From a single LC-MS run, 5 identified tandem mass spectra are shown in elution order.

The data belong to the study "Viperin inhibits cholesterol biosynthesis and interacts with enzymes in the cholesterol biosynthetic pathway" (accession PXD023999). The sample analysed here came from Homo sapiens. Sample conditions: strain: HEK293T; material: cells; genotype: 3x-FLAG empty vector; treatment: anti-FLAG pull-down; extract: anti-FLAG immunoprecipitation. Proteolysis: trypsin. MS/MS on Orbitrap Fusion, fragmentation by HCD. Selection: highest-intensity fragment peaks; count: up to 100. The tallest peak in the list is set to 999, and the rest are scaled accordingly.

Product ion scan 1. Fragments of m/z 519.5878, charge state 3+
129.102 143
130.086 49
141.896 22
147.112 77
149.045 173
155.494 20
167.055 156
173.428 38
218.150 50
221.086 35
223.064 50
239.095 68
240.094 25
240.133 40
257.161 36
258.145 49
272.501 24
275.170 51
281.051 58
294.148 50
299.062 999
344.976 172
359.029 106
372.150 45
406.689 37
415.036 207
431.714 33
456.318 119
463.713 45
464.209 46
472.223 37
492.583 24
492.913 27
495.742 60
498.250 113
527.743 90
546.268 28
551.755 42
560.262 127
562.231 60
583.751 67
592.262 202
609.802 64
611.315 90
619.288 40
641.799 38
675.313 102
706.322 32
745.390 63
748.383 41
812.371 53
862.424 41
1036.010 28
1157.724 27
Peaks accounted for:
* 592.262 = b9 2+
* 129.102 = y1-H2O
* 675.313 = b5
* 611.315 = b5-CH4SO
* 527.743 = b8 2+
* 147.112 = y1
* 583.751 = b9-NH3 2+
* 745.390 = y6
* 562.231 = b4
* 812.371 = b6
* 275.170 = y2
* 130.086 = y1-NH3
* 258.145 = y2-NH3
* 463.713 = b7 2+
* 372.150 = int NQE
* 641.799 = b10 2+
* 406.689 = b6 2+
* 257.161 = y2-H2O
Best candidate: RM(+15.99)EELHNQEVQK
Confidence: confident, 99%

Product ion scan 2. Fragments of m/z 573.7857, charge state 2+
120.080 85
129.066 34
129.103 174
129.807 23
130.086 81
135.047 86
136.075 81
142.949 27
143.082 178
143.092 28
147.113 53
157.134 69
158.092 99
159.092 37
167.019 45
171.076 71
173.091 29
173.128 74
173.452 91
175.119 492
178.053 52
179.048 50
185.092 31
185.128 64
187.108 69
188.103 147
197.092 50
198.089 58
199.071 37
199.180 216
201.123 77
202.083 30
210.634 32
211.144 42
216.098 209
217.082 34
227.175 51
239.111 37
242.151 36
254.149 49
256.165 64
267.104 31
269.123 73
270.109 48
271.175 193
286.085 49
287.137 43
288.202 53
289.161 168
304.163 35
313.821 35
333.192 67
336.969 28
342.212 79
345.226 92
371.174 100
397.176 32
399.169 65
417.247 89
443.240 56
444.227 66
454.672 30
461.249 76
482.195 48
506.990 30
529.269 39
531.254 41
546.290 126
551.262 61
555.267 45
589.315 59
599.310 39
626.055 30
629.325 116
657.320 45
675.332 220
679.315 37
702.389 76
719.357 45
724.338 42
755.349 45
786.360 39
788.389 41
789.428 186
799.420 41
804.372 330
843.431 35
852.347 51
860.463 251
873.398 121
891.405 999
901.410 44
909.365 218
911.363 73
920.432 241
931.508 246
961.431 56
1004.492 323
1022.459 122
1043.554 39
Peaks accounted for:
* 891.405 = y7
* 175.119 = y1
* 804.372 = y6
* 1004.492 = y8
* 675.332 = y5
* 143.082 = b2
* 546.290 = y4
* 873.398 = y7-H2O
* 158.092 = y1-NH3
* 417.247 = y3
* 256.165 = b3
* 657.320 = y5-H2O
* 287.137 = y2-NH3
* 786.360 = y6-H2O
* 304.163 = y2
Best candidate: AALSEEELER
Confidence: confident, 99%

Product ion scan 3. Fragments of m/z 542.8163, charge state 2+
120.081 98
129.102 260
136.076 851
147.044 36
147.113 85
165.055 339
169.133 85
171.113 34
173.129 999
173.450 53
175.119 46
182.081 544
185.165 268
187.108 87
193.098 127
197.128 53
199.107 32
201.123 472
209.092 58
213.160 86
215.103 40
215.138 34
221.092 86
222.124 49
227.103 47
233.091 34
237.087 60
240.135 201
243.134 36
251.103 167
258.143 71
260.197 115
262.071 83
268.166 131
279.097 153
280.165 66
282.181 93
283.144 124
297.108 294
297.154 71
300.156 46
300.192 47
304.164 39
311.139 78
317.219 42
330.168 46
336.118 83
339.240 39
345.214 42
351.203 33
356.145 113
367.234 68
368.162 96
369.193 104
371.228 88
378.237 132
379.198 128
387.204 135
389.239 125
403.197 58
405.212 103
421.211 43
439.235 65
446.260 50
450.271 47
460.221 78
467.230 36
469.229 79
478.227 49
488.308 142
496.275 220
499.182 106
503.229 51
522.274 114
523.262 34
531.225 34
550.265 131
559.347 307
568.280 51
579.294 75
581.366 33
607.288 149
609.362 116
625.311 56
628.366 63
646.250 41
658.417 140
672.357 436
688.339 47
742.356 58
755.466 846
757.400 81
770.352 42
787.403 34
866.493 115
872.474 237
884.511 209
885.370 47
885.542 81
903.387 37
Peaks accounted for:
* 672.357 = y6
* 185.165 = a2
* 129.102 = y1-H2O
* 872.474 = y8
* 282.181 = b3-H2O
* 187.108 = y2-NH3
* 213.160 = b2
* 147.113 = y1
* 446.260 = y4
* 300.192 = b3
* 317.219 = y3
Best candidate: LVSIPEEIGK
Confidence: fairly confident, 90%

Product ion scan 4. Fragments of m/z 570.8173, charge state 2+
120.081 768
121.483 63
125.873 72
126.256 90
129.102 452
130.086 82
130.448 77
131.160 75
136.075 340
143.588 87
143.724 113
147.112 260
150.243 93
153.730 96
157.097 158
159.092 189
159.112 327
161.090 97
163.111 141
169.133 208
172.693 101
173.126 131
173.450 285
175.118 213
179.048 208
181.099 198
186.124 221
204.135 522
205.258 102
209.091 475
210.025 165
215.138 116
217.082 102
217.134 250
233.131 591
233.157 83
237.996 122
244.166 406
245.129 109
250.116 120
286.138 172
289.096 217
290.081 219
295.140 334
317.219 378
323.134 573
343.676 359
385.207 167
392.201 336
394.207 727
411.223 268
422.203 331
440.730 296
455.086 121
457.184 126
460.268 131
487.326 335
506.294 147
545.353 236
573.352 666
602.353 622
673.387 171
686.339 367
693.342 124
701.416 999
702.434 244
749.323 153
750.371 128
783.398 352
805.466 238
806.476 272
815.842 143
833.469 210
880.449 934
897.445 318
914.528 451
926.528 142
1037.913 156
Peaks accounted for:
* 701.416 = y7
* 602.353 = y6
* 323.134 = b4-H2O
* 204.135 = y2
* 209.091 = b2-H2O
* 129.102 = y1-H2O
* 914.528 = y10
* 317.219 = y3
* 487.326 = y5
* 422.203 = b5-H2O
* 147.112 = y1
* 186.124 = y2-H2O
* 286.138 = int DGL
* 385.207 = int VDGL
* 506.294 = y11 2+
* 130.086 = y1-NH3
Best candidate: EPGGVVDGLIGK
Confidence: confident, 99%

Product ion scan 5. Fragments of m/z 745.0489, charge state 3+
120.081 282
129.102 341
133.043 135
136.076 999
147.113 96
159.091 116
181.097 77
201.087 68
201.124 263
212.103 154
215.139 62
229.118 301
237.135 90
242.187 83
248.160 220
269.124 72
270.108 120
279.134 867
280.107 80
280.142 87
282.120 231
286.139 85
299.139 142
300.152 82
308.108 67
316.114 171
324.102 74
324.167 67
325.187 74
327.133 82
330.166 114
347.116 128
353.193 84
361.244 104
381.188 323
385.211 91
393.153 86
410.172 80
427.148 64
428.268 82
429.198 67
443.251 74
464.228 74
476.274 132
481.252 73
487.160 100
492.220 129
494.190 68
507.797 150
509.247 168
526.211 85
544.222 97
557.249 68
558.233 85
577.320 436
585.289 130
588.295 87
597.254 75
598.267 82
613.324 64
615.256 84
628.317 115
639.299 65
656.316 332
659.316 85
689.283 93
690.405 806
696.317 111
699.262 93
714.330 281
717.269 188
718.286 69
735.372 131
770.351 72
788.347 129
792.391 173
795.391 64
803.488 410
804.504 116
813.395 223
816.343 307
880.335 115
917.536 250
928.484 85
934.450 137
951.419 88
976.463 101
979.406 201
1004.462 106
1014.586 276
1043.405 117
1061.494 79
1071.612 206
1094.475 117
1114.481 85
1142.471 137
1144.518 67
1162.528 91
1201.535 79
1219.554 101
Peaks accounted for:
* 690.405 = y6
* 577.320 = y5
* 803.488 = y7
* 129.102 = y1-H2O
* 120.081 = immonium F
* 1014.586 = y9
* 917.536 = y8
* 248.160 = y2
* 1071.612 = y10
* 792.391 = b6
* 507.797 = y9 2+
* 133.043 = immonium C(cam)
* 476.274 = y4
* 735.372 = b5
* 270.108 = int GPD
* 159.091 = immonium W
* 330.166 = int LTD
* 1004.462 = b8
* 361.244 = y3
* 1219.554 = b11
* 147.113 = y1
* 1162.528 = b10
* 588.295 = b4
* 286.139 = b4-NH3 2+
* 242.187 = b2
* 327.133 = int GPDG
* 428.268 = b3
* 1061.494 = b9
* 1201.535 = b11-H2O
* 443.251 = int ILTD
* 325.187 = int PNI
* 269.124 = int GPN
* 494.190 = int WC(+57.02)F
* 1144.518 = b10-H2O
Best candidate: KIWC(+57.02)FGPDGTGPNILTDITK
Confidence: confident, 99%